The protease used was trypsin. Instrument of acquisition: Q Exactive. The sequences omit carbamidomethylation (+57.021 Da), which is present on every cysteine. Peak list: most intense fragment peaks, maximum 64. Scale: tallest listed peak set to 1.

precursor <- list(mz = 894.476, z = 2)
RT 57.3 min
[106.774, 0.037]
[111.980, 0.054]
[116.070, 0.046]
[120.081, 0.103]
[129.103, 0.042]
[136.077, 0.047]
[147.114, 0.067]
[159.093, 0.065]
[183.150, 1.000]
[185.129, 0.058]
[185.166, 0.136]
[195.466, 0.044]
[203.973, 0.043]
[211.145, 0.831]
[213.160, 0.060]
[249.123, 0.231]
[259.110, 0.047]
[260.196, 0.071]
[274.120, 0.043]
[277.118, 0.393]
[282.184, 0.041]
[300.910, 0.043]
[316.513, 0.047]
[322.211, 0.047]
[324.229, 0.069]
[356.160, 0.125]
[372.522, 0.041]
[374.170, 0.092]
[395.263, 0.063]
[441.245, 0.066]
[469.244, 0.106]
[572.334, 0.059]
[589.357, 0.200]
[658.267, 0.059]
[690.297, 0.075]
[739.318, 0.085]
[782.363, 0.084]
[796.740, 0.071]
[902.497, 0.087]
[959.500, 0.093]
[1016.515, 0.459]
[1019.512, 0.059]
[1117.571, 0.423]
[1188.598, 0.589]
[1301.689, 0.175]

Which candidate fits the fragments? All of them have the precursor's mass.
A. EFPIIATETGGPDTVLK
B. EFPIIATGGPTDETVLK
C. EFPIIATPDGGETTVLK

Answer: B (EFPIIATGGPTDETVLK).

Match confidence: 99%
Identified fragments: imm(F) 120.081; y1-H2O+ 129.103; y1+ 147.114; PI-CO internal 183.150; IA internal 185.129; VL-CO internal 185.166; PI internal 211.145; VL internal 213.160; a2+ 249.123; b2-H2O+ 259.110; y2+ 260.196; b2+ 277.118; PII internal 324.229; b3-H2O+ 356.160; b3+ 374.170; PIIA internal 395.263; b4-H2O+ 469.244; y5-NH3+ 572.334; y5+ 589.357; y9+ 959.500; y10+ 1016.515; y11+ 1117.571; y12+ 1188.598; y13+ 1301.689